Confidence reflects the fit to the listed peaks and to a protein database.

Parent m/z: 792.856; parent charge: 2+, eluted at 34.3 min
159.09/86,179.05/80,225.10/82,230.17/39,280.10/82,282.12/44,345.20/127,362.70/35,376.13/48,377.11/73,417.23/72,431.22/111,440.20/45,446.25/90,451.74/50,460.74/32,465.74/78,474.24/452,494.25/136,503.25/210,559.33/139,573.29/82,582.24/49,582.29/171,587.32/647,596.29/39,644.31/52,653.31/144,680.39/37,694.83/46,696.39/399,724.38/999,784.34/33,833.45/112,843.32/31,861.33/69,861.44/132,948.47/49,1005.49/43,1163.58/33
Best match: (tmt)-DELHHSGWNTC(cam)
Reliability: secure
Mods: a TMT 6/10/11-plex tag on the N-terminus and carbamidomethylation on C11
Monoisotopic mass: 1583.6990 Da
Fragment matches:
| m/z | ion |
|---|---|
| 724.38 | b4 |
| 587.32 | b3 |
| 474.24 | b2 |
| 696.39 | a4 |
| 503.25 | b7²⁺ |
| 653.31 | b9²⁺ |
| 559.33 | a3 |
| 494.25 | b7-H2O²⁺ |
| 861.44 | b5 |
| 345.20 | b1 |
| 833.45 | a5 |
| 431.22 | b5²⁺ |
| 446.25 | a2 |
| 159.09 | immonium W |
| 280.10 | y2 |
| 225.10 | int(HS) |
| 179.05 | y1 |
| 465.74 | b6-H2O²⁺ |
| 377.11 | y3-NH3 |
| 861.33 | y7 |
| 644.31 | b9-H2O²⁺ |
| 948.47 | b6 |
| 376.13 | y3-H2O |
| 694.83 | b10-H2O²⁺ |
| 282.12 | int(HSG) |
| 1005.49 | b7 |
| 230.17 | cleaved tag |
| 596.29 | b8²⁺ |
| 784.34 | p-NH3²⁺ |
| 843.32 | y7-H2O |

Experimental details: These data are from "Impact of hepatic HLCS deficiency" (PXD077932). Organism: Mus musculus. Liver lysed in 8 M urea/TEAB, digested with LysC and trypsin, TMT 10-plex labelled, basic pH reverse-phase fractionation into 24 fractions, each run 2 h on Easy nLC 1200 with Orbitrap Fusion Lumos, HCD MS2. Recorded for this sample: run type: fraction series; material: liver; genotype: Hlcs floxed; time: 24 h fasted; tmt mix: eGFP-injected control and iCre-injected Hlcs liver knockout; fraction: 12. Digestion of the proteins employed trypsin. Spectra from Orbitrap Fusion Lumos, fragmentation method HCD.